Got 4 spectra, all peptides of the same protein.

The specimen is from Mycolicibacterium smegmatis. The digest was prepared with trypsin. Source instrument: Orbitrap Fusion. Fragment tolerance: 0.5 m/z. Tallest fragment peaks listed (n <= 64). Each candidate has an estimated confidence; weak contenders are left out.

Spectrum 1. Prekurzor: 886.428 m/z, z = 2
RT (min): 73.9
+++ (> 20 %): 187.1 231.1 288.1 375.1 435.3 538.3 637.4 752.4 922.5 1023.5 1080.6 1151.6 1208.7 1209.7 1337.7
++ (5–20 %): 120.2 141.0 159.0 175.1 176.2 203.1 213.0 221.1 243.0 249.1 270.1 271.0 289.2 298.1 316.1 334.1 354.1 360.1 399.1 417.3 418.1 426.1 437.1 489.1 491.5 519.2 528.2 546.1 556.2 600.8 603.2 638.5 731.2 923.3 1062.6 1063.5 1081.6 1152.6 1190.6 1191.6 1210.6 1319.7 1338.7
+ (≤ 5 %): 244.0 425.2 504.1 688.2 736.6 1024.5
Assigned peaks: 175.1 [y1 +R] | 288.1 [y2 +I] | 375.1 [y3 +S] | 538.3 [y4 +Y] | 637.4 [y5 +V] | 752.4 [y6 +D] | 922.5 [y8 +GI] | 1023.5 [y9 +T] | 1080.6 [y10 +G] | 1151.6 [y11 +A] | 1208.7 [y12 +G] | 1337.7 [y13 +E] | 187.1 [b2 +GE] | 334.1 [b3 +F] | 435.3 [b4 +T] | 270.1 [y2-18] | 1062.6 [y10-18] | 1190.6 [y12-18] | 1319.7 [y13-18] | 316.1 [b3-18] | 417.3 [b4-18] | 546.1 [b5-18] | 603.2 [b6-18] | 731.2 [b8-18] | 159.0 [a2] | 120.2 [imm(F)] | 418.1 [b4-18 isotope] | 638.5 [y5 isotope] | 923.3 [y8 isotope] | 1024.5 [y9 isotope] | 1081.6 [y10 isotope] | 1152.6 [y11 isotope] | 1209.7 [y12 isotope] | 1338.7 [y13 isotope]
First choice: GEFTEGAGTGIDVYSIR, 99%

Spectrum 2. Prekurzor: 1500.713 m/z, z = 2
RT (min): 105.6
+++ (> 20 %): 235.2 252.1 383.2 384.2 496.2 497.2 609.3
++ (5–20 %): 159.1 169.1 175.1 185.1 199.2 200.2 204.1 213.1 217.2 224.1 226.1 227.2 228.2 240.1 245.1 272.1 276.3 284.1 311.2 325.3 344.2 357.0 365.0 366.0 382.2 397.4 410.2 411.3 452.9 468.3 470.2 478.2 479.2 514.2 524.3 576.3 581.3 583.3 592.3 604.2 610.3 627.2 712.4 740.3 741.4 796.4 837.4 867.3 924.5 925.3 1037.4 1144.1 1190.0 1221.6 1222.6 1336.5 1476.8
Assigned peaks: 175.1 [y1 +R] | 576.3 [y6] | 796.4 [y8 +GY] | 867.3 [y9 +A] | 924.5 [y10 +G] | 1037.4 [y11 +I] | 1221.6 [y13 +AL] | 1336.5 [y14 +D] | 252.1 [b2 +NH] | 383.2 [b3 +M] | 496.2 [b4 +I] | 609.3 [b5 +I] | 740.3 [b6 +M] | 837.4 [b7 +P] | 344.2 [y3-17] | 235.2 [b2-17] | 365.0 [b3-18] | 478.2 [b4-18] | 479.2 [b4-17] | 592.3 [b5-17] | 224.1 [a2] | 468.3 [a4] | 581.3 [a5] | 712.4 [a6] | 384.2 [b3 isotope] | 497.2 [b4 isotope] | 610.3 [b5 isotope] | 741.4 [b6 isotope] | 925.3 [y10 isotope] | 1222.6 [y13 isotope]
First choice: NHMIIMPDADLDQAVDALIGAGYGSAGER, 99%

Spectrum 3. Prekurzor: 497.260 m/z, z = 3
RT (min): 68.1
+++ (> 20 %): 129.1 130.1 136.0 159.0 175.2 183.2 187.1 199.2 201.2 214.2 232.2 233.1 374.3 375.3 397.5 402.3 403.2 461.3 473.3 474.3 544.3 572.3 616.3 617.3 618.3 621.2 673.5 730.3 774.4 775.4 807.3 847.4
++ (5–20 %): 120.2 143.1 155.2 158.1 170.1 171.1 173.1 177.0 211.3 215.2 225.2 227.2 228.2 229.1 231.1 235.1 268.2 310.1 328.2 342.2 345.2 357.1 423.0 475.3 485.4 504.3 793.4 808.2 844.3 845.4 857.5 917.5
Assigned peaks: 175.2 [y1 +R] | 402.3 [y3 +LN] | 473.3 [y4 +A] | 544.3 [y5 +A] | 673.5 [y6 +E] | 774.4 [y7 +T] | 187.1 [b2 +AD] | 504.3 [b5 +YGP] | 617.3 [b6 +L] | 158.1 [y1-17] | 159.0 [a2] | 136.0 [imm(Y)] | 775.4 [y7 isotope]
First choice: ADYGPLVTEAALNR, 99%

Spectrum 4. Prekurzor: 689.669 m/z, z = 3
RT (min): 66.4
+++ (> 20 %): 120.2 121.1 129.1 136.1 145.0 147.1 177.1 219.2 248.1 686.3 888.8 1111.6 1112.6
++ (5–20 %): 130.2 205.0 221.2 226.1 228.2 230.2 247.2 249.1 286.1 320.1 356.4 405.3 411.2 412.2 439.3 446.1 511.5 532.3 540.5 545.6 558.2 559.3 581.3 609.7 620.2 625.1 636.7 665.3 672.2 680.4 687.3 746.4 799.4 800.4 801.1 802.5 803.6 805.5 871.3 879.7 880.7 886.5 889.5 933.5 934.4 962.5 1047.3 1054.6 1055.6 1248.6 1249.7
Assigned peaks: 147.1 [y1 +K] | 248.1 [y2 +T] | 411.2 [y3 +Y] | 558.2 [y4 +F] | 686.3 [y5 +Q] | 799.4 [y6 +I] | 886.5 [y7 +S] | 1054.6 [y9 +PA] | 1111.6 [y10 +G] | 1248.6 [y11 +H] | 625.1 [y11^2] | 802.5 [y14^2 +LNQ] | 888.8 [y16^2 +GD] | 962.5 [y17^2 +F] | 145.0 [b2 +SG] | 559.3 [b6-18] | 746.4 [y13^2 or b15-18^2] | 120.2 [imm(F)] | 136.1 [imm(Y)] | 687.3 [y5 isotope] | 1112.6 [y10 isotope]
First choice: SGFGDLNQHGPASIQFYTK, 99%

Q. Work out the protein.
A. methylmalonate-semialdehyde dehydrogenase (CoA acylating) (mmsA, I7F8Q0).

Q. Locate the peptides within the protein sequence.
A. GEFTEGAGTGIDVYSIR (122-138), NHMIIMPDADLDQAVDALIGAGYGSAGER (253-281), ADYGPLVTEAALNR (320-333), SGFGDLNQHGPASIQFYTK (464-482).

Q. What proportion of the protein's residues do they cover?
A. 79 of 506 residues (16%).